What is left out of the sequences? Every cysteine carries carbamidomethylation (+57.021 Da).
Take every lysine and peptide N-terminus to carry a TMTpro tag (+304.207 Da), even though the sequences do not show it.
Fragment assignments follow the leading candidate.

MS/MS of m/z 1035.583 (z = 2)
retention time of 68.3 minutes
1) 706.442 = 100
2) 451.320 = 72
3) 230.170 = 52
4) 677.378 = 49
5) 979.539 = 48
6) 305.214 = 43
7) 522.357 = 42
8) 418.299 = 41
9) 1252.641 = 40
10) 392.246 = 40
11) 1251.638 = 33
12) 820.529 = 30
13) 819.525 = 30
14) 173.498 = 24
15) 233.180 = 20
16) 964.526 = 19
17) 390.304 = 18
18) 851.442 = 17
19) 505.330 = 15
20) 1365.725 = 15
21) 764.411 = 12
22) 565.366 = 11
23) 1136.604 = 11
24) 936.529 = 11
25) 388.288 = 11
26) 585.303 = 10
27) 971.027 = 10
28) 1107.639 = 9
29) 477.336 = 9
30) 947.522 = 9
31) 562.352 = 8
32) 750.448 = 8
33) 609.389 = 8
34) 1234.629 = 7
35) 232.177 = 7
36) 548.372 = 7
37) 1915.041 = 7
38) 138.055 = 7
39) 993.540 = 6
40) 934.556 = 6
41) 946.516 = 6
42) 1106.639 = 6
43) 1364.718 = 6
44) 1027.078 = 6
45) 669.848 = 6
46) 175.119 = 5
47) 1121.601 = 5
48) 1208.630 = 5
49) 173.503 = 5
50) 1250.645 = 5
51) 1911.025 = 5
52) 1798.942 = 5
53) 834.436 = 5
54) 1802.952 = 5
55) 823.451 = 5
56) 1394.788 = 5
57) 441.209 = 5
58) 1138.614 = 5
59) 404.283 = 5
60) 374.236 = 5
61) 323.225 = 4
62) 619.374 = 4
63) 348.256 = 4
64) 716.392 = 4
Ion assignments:
y1 +K	451.320
y2 +A	522.357
y3 +S	609.389
y4 +P	706.442
y5 +L	819.525
y6 +D	934.556
y8 +AT	1106.639
b1 +S	392.246
b2 +L	505.330
b3 +G	562.352
b4 +D	677.378
b5 +S	764.411
b6 +S	851.442
b7 +L	964.526
b9 +AT	1136.604
b10 +D	1251.638
b11 +L	1364.718
b7-H2O	946.516
a2	477.336
a6	823.451
a7	936.529
intact tag	305.214
y5 iso1	820.529
b10 iso1	1252.641
Putative IDs: {"SLGDSSLATDLPSAK": "firm, 99%"}
PTMs: only the fixed ones | Chemical formula: C77[13C]14H154N18[15N]4O31 | Calculated monoisotopic mass: 2069.1501 Da | Backbone bonds with an ion: 13 of 14 | Protein: Ankyrin 2 (Ank2, F1M5N3) | Precursor neutral mass: 2069.151 Da | Stretches of unproven order: A8-T9

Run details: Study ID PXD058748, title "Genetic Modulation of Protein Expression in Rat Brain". Material from Rattus norvegicus was analysed. Recorded for this sample: material: whole brain. Protease: trypsin. Instrument = Orbitrap Fusion; fragmentation = HCD.